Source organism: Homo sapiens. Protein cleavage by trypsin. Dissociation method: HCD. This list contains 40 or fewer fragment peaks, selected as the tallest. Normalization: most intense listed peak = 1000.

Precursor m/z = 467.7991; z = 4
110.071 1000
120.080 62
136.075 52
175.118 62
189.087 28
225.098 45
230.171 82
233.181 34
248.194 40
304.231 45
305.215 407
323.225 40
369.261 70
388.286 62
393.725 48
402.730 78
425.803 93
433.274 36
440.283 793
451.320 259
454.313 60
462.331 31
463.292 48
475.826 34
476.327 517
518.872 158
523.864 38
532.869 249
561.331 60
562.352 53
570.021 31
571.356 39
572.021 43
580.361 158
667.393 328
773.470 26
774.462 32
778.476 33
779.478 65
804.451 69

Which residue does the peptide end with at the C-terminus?
Residue: lysine (K).

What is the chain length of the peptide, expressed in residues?
Length: 8 residues.

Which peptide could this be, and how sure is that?
(+304.21)-K(+304.21)LTIHSEK(+304.21)
Certainty: 99%
Lower-ranked matches: n/a

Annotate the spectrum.
immonium H (110.07), internal HS (225.10), cleaved tag (305.22), b1^2 (369.26), y4-H2O^2 (393.73), y4^2 (402.73), b2^2 (425.80), y1 (451.32), parent-H2O^4 (463.29), b3^2 (476.33), b4-H2O^2 (523.86), b4^2 (532.87), y2-H2O (562.35), y2 (580.36), y3 (667.39), y4 (804.45)

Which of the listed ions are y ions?
y1, y2, y3 and y4.

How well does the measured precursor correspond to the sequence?
The theoretical value, m/z 467.8001, yields a relative error of -2.1 ppm.

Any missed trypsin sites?
The count is 1, after K1.